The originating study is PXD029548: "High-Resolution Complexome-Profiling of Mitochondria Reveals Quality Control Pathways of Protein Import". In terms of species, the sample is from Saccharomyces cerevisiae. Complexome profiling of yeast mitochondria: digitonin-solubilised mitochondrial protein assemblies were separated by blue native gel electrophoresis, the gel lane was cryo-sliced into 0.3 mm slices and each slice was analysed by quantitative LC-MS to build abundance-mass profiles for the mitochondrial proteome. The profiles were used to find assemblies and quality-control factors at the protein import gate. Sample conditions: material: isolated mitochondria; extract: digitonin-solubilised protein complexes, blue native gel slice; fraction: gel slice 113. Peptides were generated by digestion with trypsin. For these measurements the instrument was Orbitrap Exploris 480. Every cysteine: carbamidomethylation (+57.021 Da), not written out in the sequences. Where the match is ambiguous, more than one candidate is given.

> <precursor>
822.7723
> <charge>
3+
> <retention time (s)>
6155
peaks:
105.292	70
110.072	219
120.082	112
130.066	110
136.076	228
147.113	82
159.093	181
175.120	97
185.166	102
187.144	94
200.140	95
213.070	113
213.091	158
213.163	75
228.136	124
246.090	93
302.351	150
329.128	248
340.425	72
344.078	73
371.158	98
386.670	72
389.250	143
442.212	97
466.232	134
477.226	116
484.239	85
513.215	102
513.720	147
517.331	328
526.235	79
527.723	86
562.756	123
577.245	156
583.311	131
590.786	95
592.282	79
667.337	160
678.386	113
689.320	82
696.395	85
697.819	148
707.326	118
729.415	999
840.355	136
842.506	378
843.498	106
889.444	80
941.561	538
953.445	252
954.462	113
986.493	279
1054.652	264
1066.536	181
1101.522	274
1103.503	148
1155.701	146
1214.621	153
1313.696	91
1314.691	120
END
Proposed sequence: YGTM[Oxidation]KENIINMTIVLPDGTIVK
Chance of being right: 99%
PTMs: oxidation on M4
Formula: C109H184N26O34S2
Share of listed intensity explained: 48%
Bond coverage: 11 of 21
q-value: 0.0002
Protein match: D-lactate dehydrogenase [cytochrome] 1, mitochondrial (DLD1, P32891)
Protein's organism: Saccharomyces cerevisiae
Observed mass: 2465.295 Da
Explained peaks:
ion	m/z
imm. Y	136.076
y1	147.113
int(NI-CO)	200.140
int(NI)	228.136
int(NM)	246.090
int(PDGT)	371.158
b8^2	477.226
int(PDGTI)	484.239
y5	517.331
int(PDGTIV)	583.311
b10^2	590.786
b12-H2O^2	697.819
y7	729.415
b7	840.355
y8	842.506
b8-CH4SO	889.444
y9	941.561
b8	953.445
y10	1054.652
b9	1066.536
y11	1155.701